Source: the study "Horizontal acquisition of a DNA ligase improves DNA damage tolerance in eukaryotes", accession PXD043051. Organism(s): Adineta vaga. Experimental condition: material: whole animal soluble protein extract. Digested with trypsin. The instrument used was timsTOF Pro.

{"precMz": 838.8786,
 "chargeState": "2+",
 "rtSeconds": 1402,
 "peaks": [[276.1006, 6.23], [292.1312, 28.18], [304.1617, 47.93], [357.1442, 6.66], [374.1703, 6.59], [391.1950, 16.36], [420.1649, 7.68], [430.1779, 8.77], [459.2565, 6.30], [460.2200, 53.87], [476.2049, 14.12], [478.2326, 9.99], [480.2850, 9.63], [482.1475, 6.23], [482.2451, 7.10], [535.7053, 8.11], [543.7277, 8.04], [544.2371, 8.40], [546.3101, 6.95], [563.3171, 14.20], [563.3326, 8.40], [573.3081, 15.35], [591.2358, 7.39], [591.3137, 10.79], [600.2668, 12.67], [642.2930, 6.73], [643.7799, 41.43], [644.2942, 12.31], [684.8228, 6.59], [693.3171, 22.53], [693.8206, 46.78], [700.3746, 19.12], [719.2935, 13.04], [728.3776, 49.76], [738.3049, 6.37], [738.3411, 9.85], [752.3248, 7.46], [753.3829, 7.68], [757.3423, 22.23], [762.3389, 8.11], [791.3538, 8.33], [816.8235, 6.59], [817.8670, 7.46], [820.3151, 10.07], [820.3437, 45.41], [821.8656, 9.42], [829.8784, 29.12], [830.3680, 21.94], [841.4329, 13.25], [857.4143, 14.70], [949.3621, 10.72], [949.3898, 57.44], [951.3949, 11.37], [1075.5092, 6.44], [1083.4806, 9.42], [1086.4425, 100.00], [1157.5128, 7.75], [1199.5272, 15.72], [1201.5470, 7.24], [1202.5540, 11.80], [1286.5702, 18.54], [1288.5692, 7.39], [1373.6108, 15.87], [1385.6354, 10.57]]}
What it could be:
- YQVSIHETQDGDER [about even, 50%]
- YQVSLHETQDGDER [about even, 50%]
I/L variants: identical fragment masses.
Neutral mass: 1675.743 Da
Identified fragments (first sequence):
  292.1312 b2
  304.1617 y2
  374.1703 b3-NH3
  391.1950 b3
  460.2200 b4-H2O
  476.2049 y4
  478.2326 b4
  543.7277 y9^2
  563.3171 a5
  573.3081 b5-H2O
  591.2358 y5
  591.3137 b5
  600.2668 y10^2
  643.7799 y11^2
  693.3171 y12^2
  700.3746 a6
  719.2935 y6
  728.3776 b6
  757.3423 y13^2
  820.3437 y7
  829.8784 precursor-H2O^2
  830.3680 precursor-NH3^2
  857.4143 b7
  949.3898 y8
  1086.4425 y9
  1199.5272 y10
  1201.5470 b10
  1286.5702 y11
  1373.6108 b12
  1385.6354 y12